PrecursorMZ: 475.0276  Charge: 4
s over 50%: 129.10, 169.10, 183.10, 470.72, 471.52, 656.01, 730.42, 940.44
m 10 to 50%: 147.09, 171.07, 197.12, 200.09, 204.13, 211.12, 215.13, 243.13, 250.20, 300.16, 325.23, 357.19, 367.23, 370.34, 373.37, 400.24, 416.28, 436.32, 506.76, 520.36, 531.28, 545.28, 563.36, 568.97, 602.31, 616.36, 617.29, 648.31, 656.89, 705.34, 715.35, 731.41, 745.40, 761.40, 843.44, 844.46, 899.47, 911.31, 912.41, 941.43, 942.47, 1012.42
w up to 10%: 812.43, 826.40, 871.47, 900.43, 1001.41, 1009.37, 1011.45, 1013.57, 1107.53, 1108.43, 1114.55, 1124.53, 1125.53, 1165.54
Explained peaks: 147.09 is y1, 416.28 is y3, 545.28 is y4, 616.36 is y5, 730.42 is y6, 843.44 is y7, 940.44 is y8, 568.97 is y10^2, 243.13 is b2, 357.19 is b3, 648.31 is b5, 761.40 is b6, 129.10 is y1-18, 826.40 is y7-17, 215.13 is a2, 520.36 is y9^2 or b4, 731.41 is y6 isotope, 844.46 is y7 isotope, 941.43 is y8 isotope
Interpretation: LENYKIPVPINAELRK
Conf.: 99%
Chemical formula: C87H145N23O24 | Calculated mass: 1896.0833 Da | Error: -1.0 ppm | Explained intensity: 38% | Cleavages seen: 11 of 15 | Protein: TATA-binding protein-associated factor 172 (BTAF1, O14981) | Position in protein: 1253-1268 | Taxon: Homo sapiens | Observed mass: 1896.081 Da | Order not fixed by the main ion series: L1-E2, Y4-K5, P7-V8, L14-R15

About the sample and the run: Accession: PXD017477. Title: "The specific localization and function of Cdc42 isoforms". The analysed material came from Homo sapiens. Conditions of this sample: strain: HEK; material: cell lysate; extract: GFP-Trap immunoprecipitation, on-bead trypsin/LysC digest; time: 2 days after transfection. The proteins were cleaved with trypsin. Fragmentation by HCD; spectra measured on Orbitrap Fusion. MS2 resolution: low (0.5 m/z tolerance).